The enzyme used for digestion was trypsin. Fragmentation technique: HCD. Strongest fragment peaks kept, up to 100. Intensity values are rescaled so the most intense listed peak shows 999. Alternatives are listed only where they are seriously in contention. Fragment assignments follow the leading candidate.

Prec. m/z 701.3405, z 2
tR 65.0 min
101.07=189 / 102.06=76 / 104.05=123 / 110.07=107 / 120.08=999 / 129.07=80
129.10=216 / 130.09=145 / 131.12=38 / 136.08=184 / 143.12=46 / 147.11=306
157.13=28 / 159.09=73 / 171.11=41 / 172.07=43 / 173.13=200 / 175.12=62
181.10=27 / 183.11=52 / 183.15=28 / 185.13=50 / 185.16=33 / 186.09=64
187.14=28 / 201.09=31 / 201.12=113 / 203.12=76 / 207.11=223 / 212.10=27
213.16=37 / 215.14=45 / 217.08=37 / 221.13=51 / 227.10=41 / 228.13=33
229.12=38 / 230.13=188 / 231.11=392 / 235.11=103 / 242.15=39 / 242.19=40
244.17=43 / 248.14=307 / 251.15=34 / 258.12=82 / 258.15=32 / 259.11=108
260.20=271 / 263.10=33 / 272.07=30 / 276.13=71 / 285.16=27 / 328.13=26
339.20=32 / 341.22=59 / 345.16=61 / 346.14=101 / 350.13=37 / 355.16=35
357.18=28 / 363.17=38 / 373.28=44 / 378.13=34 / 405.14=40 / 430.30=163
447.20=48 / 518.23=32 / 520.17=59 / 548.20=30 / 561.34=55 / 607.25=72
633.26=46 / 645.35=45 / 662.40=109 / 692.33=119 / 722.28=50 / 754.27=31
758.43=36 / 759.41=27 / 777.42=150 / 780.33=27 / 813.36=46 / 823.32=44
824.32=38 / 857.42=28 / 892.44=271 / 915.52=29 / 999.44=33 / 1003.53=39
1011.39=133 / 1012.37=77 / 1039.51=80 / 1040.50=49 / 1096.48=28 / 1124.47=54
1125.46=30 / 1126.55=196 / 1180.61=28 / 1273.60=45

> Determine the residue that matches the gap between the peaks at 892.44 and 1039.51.
Subtraction gives 147.07, which matches the residue mass of phenylalanine (F) (147.07).

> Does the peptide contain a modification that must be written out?
No, nothing to report.

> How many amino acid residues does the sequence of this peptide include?
Its length is 12 residues.

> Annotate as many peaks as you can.
147.11 = y(1) +K, 260.20 = y(2) +L, 373.28 = y(3) +I, 430.30 = y(4) +G, 561.34 = y(5) +M, 662.40 = y(6) +T, 777.42 = y(7) +D, 892.44 = y(8) +D, 1039.51 = y(9) +F, 1126.55 = y(10) +S, 1273.60 = y(11) +F, 276.13 = b(2) +QF, 363.17 = b(3) +S, 129.10 = y(1)-18, 130.09 = y(1)-17, 242.19 = y(2)-18, 759.41 = y(7)-18, 258.12 = b(2)-18, 259.11 = b(2)-17, 345.16 = b(3)-18, 346.14 = b(3)-17, 607.25 = b(5)-18, 722.28 = b(6)-18, 823.32 = b(7)-18, 824.32 = b(7)-17, 1011.39 = b(9)-18, 1012.37 = b(9)-17, 1124.47 = b(10)-18, 1125.46 = b(10)-17, 101.07 = a(1), 248.14 = a(2), 692.33 = p-18^2+, 143.12 = int. GI-28, 171.11 = int. GI, 207.11 = int. FS-28, 217.08 = int. DT, 235.11 = int. FS, 263.10 = int. FD, 350.13 = int. SFD, 378.13 = int. FDD, 405.14 = int. DTMG, 104.05 = imm M, 120.08 = imm F

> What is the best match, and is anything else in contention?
{"QFSFDDTMGILK": "99%"}

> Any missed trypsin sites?
The peptide contains none.